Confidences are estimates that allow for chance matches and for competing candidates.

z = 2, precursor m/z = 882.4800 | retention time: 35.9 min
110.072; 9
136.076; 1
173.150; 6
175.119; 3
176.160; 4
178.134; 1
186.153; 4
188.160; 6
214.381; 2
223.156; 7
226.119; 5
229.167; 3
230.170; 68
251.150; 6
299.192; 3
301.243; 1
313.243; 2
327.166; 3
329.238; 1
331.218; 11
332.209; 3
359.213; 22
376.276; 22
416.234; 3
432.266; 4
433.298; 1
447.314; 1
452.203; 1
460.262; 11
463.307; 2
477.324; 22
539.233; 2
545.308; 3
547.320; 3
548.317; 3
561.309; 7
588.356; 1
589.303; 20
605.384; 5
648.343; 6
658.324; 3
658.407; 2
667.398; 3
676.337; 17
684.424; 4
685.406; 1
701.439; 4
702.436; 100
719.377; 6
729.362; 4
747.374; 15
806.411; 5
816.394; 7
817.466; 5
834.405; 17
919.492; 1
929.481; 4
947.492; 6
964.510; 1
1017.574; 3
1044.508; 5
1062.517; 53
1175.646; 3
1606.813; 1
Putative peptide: [TMT6plex]-ETESASLDPQTK[TMT6plex] - 99%
PTMs: a TMT 6/10/11-plex tag on the N-terminus and a TMT 6/10/11-plex tag on K12
Calculated mass: 1762.9355 Da
Share of listed intensity explained: 83%
Cleavages seen: 11 of 11
Measured neutral mass: 1762.945 Da
What each peak is: 702.436: y(4), 230.170: intact tag, 1062.517: b(8), 376.276: y(1), 477.324: y(2), 359.213: b(1), 589.303: b(3), 676.337: b(4), 834.405: b(6), 747.374: b(5), 331.218: a(1), 460.262: b(2), 816.394: b(6)-H2O, 561.309: a(3), 719.377: a(5), 947.492: b(7), 648.343: a(4), 605.384: y(3), 817.466: y(5), 226.119: PQ internal, 1044.508: b(8)-H2O, 806.411: a(6), 684.424: y(4)-H2O, 432.266: a(2), 929.481: b(7)-H2O, 729.362: b(5)-H2O, 658.324: b(4)-H2O, 1175.646: y(9), 327.166: PQT internal, 1017.574: y(7), 685.406: y(4)-NH3, 588.356: y(3)-NH3, 919.492: a(7)

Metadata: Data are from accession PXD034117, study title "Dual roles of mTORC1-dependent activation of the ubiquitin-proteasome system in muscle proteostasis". Sample source (organism): Mus musculus. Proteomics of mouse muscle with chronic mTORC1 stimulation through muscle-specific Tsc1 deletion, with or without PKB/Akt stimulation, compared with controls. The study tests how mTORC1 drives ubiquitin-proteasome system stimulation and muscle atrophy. Sample details: material: skeletal muscle. Cleavage enzyme: trypsin. Acquisition was done on Q Exactive HF.